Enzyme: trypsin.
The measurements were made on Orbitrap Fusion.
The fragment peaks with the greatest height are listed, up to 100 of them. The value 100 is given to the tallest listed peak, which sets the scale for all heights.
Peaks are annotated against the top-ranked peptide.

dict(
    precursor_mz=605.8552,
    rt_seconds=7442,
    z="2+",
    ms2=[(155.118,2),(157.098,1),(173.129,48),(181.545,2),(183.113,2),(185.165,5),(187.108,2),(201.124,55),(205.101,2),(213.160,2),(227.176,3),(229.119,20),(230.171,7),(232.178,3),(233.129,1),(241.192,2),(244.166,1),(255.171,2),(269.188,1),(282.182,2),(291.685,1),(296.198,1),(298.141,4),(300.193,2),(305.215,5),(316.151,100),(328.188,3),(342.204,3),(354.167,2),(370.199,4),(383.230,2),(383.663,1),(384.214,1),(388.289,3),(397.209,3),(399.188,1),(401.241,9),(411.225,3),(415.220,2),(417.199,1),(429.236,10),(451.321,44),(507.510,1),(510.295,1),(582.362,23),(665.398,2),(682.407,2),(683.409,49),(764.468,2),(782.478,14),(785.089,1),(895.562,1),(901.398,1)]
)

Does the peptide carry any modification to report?
Yes. Modification list: a TMTpro tag on K8.

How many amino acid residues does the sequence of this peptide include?
Number of residues: 8.

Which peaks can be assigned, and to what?
y1 (451.321), y2 (582.362), y3 (683.409), y4 (782.478), y5 (895.562), b2 (201.124), b3 (316.151), b4 (429.236), y3-H2O (665.398), y4-H2O (764.468), y4-NH3++ (383.230), b2-H2O (183.113), b3-H2O (298.141), b4-H2O (411.225), b5-H2O (510.295), a2 (173.129), a4 (401.241), internal LV-CO (185.165), internal LV (213.160), internal LD (229.119), internal DLV (328.188), internal LDL (342.204), intact tag (305.215)

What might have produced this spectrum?
  SLDLVTMK[+304.2071] (prob. 99%)

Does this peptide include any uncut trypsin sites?
No site was missed.

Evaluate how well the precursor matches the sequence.
The computed m/z is 605.8555; the error is therefore -0.4 ppm.